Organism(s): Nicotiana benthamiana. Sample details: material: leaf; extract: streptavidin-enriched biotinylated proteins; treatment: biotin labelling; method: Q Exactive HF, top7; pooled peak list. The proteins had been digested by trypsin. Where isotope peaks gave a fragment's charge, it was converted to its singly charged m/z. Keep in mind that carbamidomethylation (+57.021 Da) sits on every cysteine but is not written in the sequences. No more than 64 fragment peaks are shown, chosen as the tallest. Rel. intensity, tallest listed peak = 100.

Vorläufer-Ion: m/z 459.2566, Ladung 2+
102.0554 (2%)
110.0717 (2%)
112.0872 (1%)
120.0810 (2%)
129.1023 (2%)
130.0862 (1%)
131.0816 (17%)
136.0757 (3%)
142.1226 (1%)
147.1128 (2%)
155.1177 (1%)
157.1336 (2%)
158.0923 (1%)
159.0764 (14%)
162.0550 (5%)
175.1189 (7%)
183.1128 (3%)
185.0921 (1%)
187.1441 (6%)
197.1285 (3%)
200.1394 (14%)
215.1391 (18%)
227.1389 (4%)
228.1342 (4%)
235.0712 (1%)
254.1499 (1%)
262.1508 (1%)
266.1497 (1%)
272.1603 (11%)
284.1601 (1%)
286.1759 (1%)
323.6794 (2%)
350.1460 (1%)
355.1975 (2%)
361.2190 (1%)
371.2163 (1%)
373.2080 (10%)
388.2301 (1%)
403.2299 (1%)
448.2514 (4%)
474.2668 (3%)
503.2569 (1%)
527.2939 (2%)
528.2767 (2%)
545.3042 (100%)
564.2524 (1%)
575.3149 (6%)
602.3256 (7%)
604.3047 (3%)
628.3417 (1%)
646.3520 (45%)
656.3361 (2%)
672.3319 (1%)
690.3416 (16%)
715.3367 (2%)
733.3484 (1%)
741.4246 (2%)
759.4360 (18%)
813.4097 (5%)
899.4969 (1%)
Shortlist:
1) SAITPSVSR - firm
Modifications: none
Elemental formula: C38H68N12O14
Theoretical neutral mass: 916.4978 Da
Precursor mass error: +0.9 ppm
Share of listed intensity explained: 73%
Cleavages seen: 7 of 8
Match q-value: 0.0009
From protein: Keratin, type II cytoskeletal 5 (KRT5, P13647)
Location: 21-29
Peptide ends: one end was not made by the enzyme
Order not shown by the fragments: S1-A2
Annotation: immonium R-NH3 at 112.0872, a2 at 131.0816, y1-NH3 at 158.0923, b2 at 159.0764, y1 at 175.1189, int PS at 185.0921, int IT-CO at 187.1441, int IT-H2O at 197.1285, int IT at 215.1391, b3-H2O at 254.1499, y2 at 262.1508, int PSV-H2O at 266.1497, b3 at 272.1603, int PSV at 284.1601, int AIT at 286.1759, y6++ at 323.6794, b4-H2O at 355.1975, y3 at 361.2190, y7-H2O++ at 371.2163, b4 at 373.2080, y4 at 448.2514, y5-H2O at 527.2939, y5-NH3 at 528.2767, y5 at 545.3042, y6-H2O at 628.3417, y6 at 646.3520, y7-H2O at 741.4246, y7 at 759.4360